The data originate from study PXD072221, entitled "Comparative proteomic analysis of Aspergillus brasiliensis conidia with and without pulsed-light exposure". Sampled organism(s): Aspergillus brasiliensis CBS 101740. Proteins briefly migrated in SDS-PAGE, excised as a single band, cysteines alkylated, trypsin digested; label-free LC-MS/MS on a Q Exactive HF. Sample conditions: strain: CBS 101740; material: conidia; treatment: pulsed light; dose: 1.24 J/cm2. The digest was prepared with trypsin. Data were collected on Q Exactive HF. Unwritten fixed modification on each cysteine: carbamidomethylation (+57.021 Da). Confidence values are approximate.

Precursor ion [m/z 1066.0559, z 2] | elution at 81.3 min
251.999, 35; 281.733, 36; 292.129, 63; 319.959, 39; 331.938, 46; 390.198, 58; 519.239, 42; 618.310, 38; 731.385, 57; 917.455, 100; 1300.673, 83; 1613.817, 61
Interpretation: FGSILNAQGNLVGELVEGDAK
ID confidence: very likely, 90%
Theoretical neutral mass: 2130.0957 Da
Precursor error: +0.7 ppm
Share of listed intensity explained: 76%
Backbone bonds with an ion: 8 of 20
From protein: DUF6987 domain-containing protein (ASPBRDRAFT_130294, A0A1L9UDQ2)
Organism: Aspergillus brasiliensis
Precursor neutral mass: 2130.097 Da
Fragment annotation: 390.198 [y4+], 519.239 [y5+], 618.310 [y6+], 731.385 [y7+], 917.455 [y9+], 1300.673 [y13+], 1613.817 [y16+], 292.129 [b3+]